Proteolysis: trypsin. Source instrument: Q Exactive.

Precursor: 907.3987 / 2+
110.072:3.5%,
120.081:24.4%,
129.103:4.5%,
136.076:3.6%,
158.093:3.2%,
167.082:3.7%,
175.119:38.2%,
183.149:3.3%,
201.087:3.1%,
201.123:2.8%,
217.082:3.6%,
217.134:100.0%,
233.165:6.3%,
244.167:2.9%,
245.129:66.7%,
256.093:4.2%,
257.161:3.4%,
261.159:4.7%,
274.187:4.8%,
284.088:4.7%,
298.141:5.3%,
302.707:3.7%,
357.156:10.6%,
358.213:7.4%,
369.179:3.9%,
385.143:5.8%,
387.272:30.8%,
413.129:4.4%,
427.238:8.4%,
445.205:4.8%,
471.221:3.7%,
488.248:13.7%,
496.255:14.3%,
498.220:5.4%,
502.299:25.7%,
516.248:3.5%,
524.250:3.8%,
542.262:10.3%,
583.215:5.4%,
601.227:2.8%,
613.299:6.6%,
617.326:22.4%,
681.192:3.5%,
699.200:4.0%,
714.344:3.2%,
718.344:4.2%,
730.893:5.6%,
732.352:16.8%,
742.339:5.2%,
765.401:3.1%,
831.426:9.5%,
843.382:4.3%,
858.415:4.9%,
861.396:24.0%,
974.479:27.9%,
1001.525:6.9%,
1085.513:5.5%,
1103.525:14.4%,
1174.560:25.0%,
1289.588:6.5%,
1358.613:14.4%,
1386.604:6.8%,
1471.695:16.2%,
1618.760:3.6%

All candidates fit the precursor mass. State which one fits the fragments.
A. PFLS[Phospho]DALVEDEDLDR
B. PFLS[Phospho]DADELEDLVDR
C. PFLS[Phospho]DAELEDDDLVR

C fits best. Ion types: b and y; matched: 6 for A, 8 for B and 13 for C.

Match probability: 0.99
Marked peaks:
immonium F 120.081
y(1)-NH3 158.093
y(1) 175.119
int. AE 201.087
a(2) 217.134
int. FL-CO 233.165
b(2) 245.129
y(2)-NH3 257.161
int. FL 261.159
y(2) 274.187
b(3) 358.213
y(3) 387.272
b(4)-H3PO4 427.238
y(4) 502.299
b(5)-H3PO4 542.262
b(6)-H3PO4 613.299
y(5) 617.326
y(6)-H2O 714.344
y(6) 732.352
b(7)-H3PO4 742.339
y(7)-H2O 843.382
precursor-H3PO4^2 858.415
y(7) 861.396
y(8) 974.479
y(9)-H2O 1085.513
y(9) 1103.525
y(10) 1174.560
y(11) 1289.588
y(12)-H3PO4 1358.613
y(13)-H3PO4 1471.695
y(14)-H3PO4 1618.760